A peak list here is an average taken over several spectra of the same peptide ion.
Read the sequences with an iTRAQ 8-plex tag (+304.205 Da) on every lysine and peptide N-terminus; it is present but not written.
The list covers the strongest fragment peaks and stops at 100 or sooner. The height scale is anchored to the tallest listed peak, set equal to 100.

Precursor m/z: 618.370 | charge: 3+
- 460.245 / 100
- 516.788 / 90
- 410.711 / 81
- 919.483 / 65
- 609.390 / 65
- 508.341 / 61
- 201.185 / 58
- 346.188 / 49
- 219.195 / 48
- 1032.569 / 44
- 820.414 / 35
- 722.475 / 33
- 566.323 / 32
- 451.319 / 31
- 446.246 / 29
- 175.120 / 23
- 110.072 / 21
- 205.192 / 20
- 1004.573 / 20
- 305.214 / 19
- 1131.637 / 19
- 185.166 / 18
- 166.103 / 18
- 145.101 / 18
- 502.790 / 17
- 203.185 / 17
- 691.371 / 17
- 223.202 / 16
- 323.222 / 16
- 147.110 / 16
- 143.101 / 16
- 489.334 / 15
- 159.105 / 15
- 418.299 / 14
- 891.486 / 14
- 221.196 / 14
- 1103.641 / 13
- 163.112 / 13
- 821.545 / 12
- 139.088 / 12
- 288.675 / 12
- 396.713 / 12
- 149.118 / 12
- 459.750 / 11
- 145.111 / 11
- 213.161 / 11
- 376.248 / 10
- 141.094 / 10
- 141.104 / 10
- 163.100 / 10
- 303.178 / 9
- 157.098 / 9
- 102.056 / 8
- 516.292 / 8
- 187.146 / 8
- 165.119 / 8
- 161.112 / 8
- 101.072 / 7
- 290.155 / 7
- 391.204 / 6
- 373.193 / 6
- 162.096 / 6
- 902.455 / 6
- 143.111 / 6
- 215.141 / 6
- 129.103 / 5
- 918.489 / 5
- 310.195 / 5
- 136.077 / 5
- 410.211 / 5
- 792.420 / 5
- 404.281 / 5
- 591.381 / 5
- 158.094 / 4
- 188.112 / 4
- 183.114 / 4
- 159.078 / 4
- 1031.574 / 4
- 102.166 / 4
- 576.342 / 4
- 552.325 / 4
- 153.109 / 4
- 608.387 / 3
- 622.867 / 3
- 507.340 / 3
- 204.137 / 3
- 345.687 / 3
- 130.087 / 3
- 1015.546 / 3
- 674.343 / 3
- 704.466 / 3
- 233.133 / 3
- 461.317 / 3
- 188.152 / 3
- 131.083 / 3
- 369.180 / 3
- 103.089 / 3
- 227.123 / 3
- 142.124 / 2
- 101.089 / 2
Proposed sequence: RDDEVIVLTGK
Probability: 0.99
Mods: only the fixed ones; Molecular formula: C67[13C]14H141N21[15N]2O25; Explained intensity: 57%; From protein: Large ribosomal subunit protein uL24 (rplX, P60624); Residues: 7-17; Stretches of unproven order: none
Peak annotations: y1 = 451.319; y2 = 508.341; y3 = 609.390; y4 = 722.475; y5 = 821.545; b1 = 461.317; b2 = 576.342; b2^2 = 288.675; b3 = 691.371; b3^2 = 346.188; b4 = 820.414; b4^2 = 410.711; b5 = 919.483; b5^2 = 460.245; b6 = 1032.569; b6^2 = 516.788; b7 = 1131.637; b7^2 = 566.323; b8^2 = 622.867; y3-H2O = 591.381; y4-H2O = 704.466; b3-NH3 = 674.343; b5-NH3 = 902.455; b6-NH3 = 1015.546; a4 = 792.420; a5 = 891.486; a6 = 1004.573; a7 = 1103.641; internal TG-CO = 131.083; internal TG = 159.078; internal VI-CO = 185.166; internal LT-CO = 187.146; internal VI = 213.161; internal LT = 215.141; immonium E = 102.056; tag ion = 305.214; internal LT-CO iso1 = 188.152

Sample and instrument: In terms of species, the sample is from Escherichia coli. MS2 fragmentation method: HCD.